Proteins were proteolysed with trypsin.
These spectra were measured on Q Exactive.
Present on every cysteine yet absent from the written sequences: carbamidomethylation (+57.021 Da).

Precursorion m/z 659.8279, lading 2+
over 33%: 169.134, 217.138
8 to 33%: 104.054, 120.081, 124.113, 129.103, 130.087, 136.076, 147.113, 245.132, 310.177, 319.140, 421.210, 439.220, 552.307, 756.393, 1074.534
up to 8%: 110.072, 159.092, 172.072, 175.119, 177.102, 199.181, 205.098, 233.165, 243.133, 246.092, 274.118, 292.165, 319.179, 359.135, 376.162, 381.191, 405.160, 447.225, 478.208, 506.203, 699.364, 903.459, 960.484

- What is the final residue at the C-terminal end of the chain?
  Lysine, K.

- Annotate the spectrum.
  {"y1 +K": 147.11, "y2 +Y": 310.18, "y3 +E": 439.22, "y4 +I": 552.31, "y6 +GF": 756.39, "y7 +F": 903.46, "y8 +G": 960.48, "y9 +N": 1074.53, "b2 +LM": 245.13, "y1-H2O": 129.10, "y1-NH3": 130.09, "y2-H2O": 292.17, "y3-H2O": 421.21, "a2": 217.14, "internal-NG": 172.07, "internal-GF-CO": 177.10, "internal-GF": 205.10, "internal-IE": 243.13, "internal-MN": 246.09, "internal-NGF": 319.14, "internal-NGFG": 376.16, "internal-GFIE": 447.23, "imm M": 104.05, "imm F": 120.08, "imm Y": 136.08}

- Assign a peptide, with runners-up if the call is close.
  LMNGFGFIEYK
Confidence in the match: confident

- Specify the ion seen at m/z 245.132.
  m/z: 245.132 | Ion: b2 | Description: the first 2 residues (LM), charge 1+

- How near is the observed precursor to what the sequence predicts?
  Calc. m/z 659.8286, error -1.1 ppm.

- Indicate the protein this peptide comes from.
  Pre-mRNA splicing factor (NCU07069, Q7S6F4), residues 40 to 50.

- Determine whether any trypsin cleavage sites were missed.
  Zero.